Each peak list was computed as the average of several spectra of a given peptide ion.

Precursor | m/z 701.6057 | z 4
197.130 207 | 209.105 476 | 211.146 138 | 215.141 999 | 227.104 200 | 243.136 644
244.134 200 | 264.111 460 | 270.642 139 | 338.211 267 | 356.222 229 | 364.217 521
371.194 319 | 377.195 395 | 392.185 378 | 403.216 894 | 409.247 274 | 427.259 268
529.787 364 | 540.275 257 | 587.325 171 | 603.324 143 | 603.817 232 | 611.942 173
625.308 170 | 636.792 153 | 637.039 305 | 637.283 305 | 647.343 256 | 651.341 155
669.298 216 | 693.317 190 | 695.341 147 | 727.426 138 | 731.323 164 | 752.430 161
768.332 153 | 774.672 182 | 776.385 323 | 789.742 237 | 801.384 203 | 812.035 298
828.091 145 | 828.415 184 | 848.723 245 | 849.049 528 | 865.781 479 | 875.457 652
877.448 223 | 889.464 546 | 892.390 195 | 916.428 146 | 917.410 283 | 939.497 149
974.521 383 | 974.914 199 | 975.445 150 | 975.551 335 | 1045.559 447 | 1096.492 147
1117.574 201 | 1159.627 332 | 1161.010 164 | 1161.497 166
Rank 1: HAIDGDRLFYLISEDTTEPGELRR (confidence 0.90)
Mods: none | Monoisotopic mass: 2802.3937 Da | Intensity explained: 18%
Peak labels: y6+ at 727.426; y6++ at 364.217; y9++ at 529.787; y12++ at 695.341; y20+++ at 789.742; y21+++ at 828.091; y22+++ at 865.781; y23+++ at 889.464; b2+ at 209.105; b11++ at 651.341; y21+++ M+1 at 828.415

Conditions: Sample organism: Escherichia coli. The fragments were produced by HCD.